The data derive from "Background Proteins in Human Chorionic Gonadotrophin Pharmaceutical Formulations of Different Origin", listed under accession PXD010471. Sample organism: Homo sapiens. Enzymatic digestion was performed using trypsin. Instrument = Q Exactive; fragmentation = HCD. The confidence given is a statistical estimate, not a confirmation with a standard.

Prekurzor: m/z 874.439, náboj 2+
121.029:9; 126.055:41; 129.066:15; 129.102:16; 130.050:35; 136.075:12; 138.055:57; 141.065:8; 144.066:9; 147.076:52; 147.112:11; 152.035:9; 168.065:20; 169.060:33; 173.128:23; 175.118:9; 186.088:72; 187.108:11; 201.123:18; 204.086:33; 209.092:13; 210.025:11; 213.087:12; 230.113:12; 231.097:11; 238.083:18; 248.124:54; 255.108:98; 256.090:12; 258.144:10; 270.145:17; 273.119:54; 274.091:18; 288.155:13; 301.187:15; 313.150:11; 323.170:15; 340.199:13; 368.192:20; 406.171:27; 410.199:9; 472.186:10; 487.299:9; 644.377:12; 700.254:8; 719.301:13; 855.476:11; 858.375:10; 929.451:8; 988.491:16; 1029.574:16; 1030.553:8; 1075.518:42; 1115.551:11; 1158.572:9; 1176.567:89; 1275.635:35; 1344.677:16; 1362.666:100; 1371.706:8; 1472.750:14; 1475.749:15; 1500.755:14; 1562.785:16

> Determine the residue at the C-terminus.
That is glutamine (Q).

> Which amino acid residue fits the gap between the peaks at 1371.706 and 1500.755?
Difference 129.049, in line with glutamate (E) (residue mass 129.043).

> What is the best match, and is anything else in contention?
GQSISVTSIRPCAAETQ (near certain)

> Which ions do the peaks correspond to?
147.076 [y1 +Q], 248.124 [y2 +T], 719.301 [y7], 988.491 [y9 +IR], 1075.518 [y10 +S], 1176.567 [y11 +T], 1275.635 [y12 +V], 1362.666 [y13 +S], 1475.749 [y14 +I], 1562.785 [y15 +S], 186.088 [b2 +GQ], 273.119 [b3 +S], 1029.574 [b10], 1371.706 [b14], 1500.755 [b15 +E], 129.066 [y1-H2O], 130.050 [y1-NH3], 230.113 [y2-H2O], 231.097 [y2-NH3], 858.375 [y8-NH3], 169.060 [b2-NH3], 255.108 [b3-H2O], 256.090 [b3-NH3], 368.192 [b4-H2O], 1472.750 [a15], 173.128 [int. SI-CO], 187.108 [int. SV], 201.123 [int. SI], 270.145 [int. SIS-H2O], 288.155 [int. SIS], 472.186 [int. PCAAE]

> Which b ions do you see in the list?
b2, b3, b10, b14 and b15.

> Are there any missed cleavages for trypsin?
No site was missed.